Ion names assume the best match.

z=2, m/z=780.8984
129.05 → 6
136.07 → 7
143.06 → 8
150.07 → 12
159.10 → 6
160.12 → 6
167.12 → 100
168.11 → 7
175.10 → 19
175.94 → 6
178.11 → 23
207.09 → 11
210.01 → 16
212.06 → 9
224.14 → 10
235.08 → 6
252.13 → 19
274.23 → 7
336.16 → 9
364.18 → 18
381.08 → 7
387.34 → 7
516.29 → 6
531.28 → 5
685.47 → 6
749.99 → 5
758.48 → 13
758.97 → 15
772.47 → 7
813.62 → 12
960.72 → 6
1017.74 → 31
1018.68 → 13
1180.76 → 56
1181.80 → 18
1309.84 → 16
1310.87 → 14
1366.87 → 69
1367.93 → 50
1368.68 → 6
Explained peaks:
- 175.10: y1 +R
- 274.23: y2 +V
- 387.34: y3 +I
- 685.47: y6 +NAL
- 813.62: y7 +Q
- 960.72: y8 +F
- 1017.74: y9 +G
- 1180.76: y10 +Y
- 1309.84: y11 +E
- 1366.87: y12 +G
- 252.13: b2 +H(+57.02)G
- 531.28: b9 2+
- 167.12: a1
- 224.14: a2
- 516.29: a4
- 136.07: imm. Y
- 1018.68: y9 M+1
- 1181.80: y10 M+1
- 1310.87: y11 M+1
- 1367.93: y12 M+1
Likeliest peptide: H(+57.02)GEYGFQNALIVR (0.55) / (+57.02)-HGEYGFQNALIVR (0.35)
Localization is not certain.

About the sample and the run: Cleaved with trypsin. Dissociation method: HCD. Expect fragment mass errors of up to 0.5 m/z.